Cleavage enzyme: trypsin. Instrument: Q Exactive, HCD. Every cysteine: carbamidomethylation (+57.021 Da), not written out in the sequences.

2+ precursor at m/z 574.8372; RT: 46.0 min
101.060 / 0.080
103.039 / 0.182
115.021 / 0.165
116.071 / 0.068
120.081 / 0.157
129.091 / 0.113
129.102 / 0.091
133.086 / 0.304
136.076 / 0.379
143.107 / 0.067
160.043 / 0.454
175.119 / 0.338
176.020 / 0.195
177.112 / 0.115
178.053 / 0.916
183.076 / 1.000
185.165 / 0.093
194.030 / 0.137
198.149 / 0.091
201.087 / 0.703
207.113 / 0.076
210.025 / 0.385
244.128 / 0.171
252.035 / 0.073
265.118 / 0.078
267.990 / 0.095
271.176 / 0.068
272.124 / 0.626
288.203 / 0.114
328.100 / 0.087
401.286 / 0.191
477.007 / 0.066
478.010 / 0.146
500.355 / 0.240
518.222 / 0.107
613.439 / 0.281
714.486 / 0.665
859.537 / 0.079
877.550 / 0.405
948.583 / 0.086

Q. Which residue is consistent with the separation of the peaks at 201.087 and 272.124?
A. The spacing comes out at 71.037. That corresponds to alanine (A), residue mass 71.037.

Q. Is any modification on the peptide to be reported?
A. Yes, the peptide is modified: acetylation on the N-terminus.

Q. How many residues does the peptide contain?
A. Length: 10 residues.

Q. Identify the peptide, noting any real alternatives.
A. (+42.01)-SAAYTLVLIR
Probability: 0.99

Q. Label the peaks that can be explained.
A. 136.076 imm. Y | 175.119 y1 | 183.076 b2-H2O | 201.087 b2 | 244.128 a3 | 265.118 int YT | 271.176 y2-NH3 | 272.124 b3 | 288.203 y2 | 401.286 y3 | 500.355 y4 | 518.222 b5-H2O | 613.439 y5 | 714.486 y6 | 859.537 y7-H2O | 877.550 y7 | 948.583 y8

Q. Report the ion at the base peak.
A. m/z 183.076: b2-H2O, the first 2 residues (SA), charge 1+ after loss of water.

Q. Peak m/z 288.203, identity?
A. The peak at m/z 288.203 is the ion y2, which here means the last 2 residues (IR), charge 1+.